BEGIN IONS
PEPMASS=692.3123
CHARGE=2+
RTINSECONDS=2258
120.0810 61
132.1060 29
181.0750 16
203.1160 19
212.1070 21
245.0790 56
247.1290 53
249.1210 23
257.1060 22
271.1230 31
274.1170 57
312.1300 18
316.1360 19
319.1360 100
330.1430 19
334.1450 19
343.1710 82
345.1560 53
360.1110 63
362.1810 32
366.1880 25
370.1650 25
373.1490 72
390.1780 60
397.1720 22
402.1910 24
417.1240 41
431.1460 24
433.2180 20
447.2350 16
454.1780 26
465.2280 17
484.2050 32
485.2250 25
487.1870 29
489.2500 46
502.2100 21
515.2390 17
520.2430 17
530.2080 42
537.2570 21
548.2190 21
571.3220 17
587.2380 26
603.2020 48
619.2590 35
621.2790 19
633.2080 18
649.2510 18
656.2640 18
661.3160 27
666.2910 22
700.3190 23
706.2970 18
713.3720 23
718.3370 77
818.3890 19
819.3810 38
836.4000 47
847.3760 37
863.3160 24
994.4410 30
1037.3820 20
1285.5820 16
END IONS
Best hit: GNFAFEGIGDEDL - 0.99
PTMs: none
Elemental formula: C61H86N14O23
Precursor mass error: +8.0 ppm
Intensity explained: 50%
Bond coverage: 8 of 12
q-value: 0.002
Source protein: Sorting nexin-17 (SNX17, Q15036)
Measured neutral mass: 1382.610 Da
Peak identities: 319.1360 is b3; 718.3370 is y7; 373.1490 is b4-NH3; 360.1110 is internal DED; 120.0810 is imm. F; 390.1780 is b4; 247.1290 is y2; 836.4000 is b8; 530.2080 is y5-H2O; 417.1240 is internal GDED; 819.3810 is b8-NH3; 847.3760 is y8; 362.1810 is a4; 994.4410 is y9; 132.1060 is y1; 661.3160 is y6; 366.1880 is internal FAF; 700.3190 is y7-H2O; 666.2910 is b6; 548.2190 is y5; 537.2570 is b5; 334.1450 is internal FEG; 818.3890 is b8-H2O; 316.1360 is internal FEG-H2O; 706.2970 is b7-NH3; 649.2510 is b6-NH3; 520.2430 is b5-NH3

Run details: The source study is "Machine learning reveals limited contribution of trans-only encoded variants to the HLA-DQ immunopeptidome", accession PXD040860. The origin of the sample is Homo sapiens. Sample conditions: run type: fraction series; strain: IHW09063; material: HLA-homozygous B lymphoblastoid cells; medium: RPMI with 15% fetal bovine serum and sodium pyruvate; extract: HLA-DQ-bound peptides (SPVL3 antibody affinity eluate); fraction: RP-HPLC fraction 24. Measurement was carried out with no protease digestion. For these measurements the instrument was TripleTOF 5600.